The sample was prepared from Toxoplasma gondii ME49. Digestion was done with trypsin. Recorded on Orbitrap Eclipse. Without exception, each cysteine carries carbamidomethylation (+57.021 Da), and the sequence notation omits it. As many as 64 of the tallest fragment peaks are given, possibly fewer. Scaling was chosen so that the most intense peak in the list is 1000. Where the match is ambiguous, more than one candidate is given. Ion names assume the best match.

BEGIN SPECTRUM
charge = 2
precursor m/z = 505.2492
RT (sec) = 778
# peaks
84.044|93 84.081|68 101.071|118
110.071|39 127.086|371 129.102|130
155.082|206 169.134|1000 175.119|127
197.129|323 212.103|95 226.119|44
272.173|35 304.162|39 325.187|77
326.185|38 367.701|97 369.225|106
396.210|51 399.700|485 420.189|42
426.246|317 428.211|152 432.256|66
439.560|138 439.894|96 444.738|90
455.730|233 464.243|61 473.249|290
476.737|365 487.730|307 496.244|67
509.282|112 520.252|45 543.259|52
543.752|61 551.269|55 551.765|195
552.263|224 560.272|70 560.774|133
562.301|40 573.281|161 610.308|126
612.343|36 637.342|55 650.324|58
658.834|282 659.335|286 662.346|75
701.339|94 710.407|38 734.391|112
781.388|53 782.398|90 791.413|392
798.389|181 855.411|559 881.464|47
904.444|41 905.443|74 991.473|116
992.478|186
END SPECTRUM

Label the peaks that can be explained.
y1 +R at 175.12; y2 +P at 272.17; y3 +P at 369.23; y4 +G at 426.25; y5 +M[Oxidation] at 573.28; y6 +Q at 701.34; y7 +P at 798.39; y7²⁺ at 399.70; y8 +G at 855.41; y8²⁺ at 428.21; y9²⁺ +P at 476.74; b2 +GP at 155.08; b3 +G at 212.10; y5-CH4SO at 509.28; y6-CH4SO at 637.34; y7-CH4SO at 734.39; y7-CH4SO²⁺ at 367.70; y8-CH4SO at 791.41; y8-CH4SO²⁺ at 396.21; y9-CH4SO²⁺ at 444.74; b5-NH3 at 420.19; b6-CH4SO at 520.25; a2 at 127.09; precursor-CH4SO²⁺ at 473.25; precursor-H2O²⁺ at 496.24; immonium Q-NH3 at 84.04; immonium Q at 101.07

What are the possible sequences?
#1 GPGPQM[Oxidation]GPPR [0.99]

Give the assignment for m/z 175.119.
The peak at m/z 175.119 belongs to y1, i.e. the last residue (R), charge 1+.